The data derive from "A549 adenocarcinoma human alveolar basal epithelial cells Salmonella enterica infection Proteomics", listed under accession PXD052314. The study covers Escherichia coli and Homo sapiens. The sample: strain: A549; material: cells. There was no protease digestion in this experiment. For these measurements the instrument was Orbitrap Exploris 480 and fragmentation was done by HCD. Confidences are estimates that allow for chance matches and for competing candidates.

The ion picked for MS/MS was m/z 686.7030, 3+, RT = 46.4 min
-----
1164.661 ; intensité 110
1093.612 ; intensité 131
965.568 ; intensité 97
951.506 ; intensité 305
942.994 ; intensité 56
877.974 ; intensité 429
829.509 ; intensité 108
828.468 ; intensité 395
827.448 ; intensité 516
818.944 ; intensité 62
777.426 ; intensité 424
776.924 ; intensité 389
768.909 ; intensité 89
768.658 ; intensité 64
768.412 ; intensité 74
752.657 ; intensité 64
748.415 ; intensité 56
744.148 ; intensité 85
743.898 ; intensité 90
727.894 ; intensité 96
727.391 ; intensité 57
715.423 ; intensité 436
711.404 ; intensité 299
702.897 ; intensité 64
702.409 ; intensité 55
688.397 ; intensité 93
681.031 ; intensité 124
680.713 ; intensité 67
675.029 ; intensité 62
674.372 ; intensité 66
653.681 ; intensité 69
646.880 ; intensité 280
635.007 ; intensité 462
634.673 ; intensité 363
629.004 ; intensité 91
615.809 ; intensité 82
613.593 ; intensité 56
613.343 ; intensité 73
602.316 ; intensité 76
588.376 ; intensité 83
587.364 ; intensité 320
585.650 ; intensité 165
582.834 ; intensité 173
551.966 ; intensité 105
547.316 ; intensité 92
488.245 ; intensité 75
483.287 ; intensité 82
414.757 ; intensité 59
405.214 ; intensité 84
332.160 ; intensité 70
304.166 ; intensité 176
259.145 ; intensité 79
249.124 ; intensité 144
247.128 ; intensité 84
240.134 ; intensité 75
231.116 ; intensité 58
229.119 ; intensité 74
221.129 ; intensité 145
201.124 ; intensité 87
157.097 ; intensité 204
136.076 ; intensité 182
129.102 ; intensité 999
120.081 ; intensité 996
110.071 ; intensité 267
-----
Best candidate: GVFTTMEKAGAHLQGGAKRV, secure, 99%
Precursor mass error: +1.5 ppm
Cleavages seen: 12 of 19
From protein: Glyceraldehyde-3-phosphate dehydrogenase (GAPDH, P04406)
Position in protein: 100-119
Taxon: Homo sapiens
Order not fixed by the main ion series: G1-V2, G10-A11, G15-V20
Assigned peaks: 587.364 (y6), 715.423 (y7), 414.757 (y8^2+), 965.568 (y9), 483.287 (y9^2+), 547.316 (y11^2+), 1164.661 (y12), 582.834 (y12^2+), 646.880 (y13^2+), 711.404 (y14^2+), 776.924 (y15^2+), 827.448 (y16^2+), 877.974 (y17^2+), 585.650 (y17^3+), 951.506 (y18^2+), 634.673 (y18^3+), 157.097 (b2), 304.166 (b3), 405.214 (b4), 702.897 (y14-NH3^2+), 768.412 (y15-NH3^2+), 942.994 (y18-NH3^2+), 129.102 (a2), 681.031 (parent-NH3^3+), 221.129 (int. FT-CO), 231.116 (int. FT-H2O), 249.124 (int. FT), 110.071 (imm(H)), 120.081 (imm(F)), 635.007 (y18^3+ 13C), 768.909 (y15-NH3^2+ 13C), 777.426 (y15^2+ 13C)